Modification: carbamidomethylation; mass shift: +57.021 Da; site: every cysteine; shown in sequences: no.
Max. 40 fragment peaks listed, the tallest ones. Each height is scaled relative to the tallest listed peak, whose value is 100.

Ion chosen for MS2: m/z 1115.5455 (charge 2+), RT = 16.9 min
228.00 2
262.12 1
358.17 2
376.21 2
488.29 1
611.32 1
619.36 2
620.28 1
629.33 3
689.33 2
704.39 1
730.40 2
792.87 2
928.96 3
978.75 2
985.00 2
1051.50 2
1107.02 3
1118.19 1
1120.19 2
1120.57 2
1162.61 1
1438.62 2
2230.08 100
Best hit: NFIIGTFDATVYHMTVDGTK (0.60)
Peak assignments: b2 262.12 | b3-NH3 358.17 | b4 488.29 | b6-NH3 629.33 | y14²⁺ 792.87 | y18²⁺ 985.00 | y9 1051.50 | parent-NH3²⁺ 1107.02 | parent 2230.08

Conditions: Species: Mus musculus. The sample was digested using trypsin.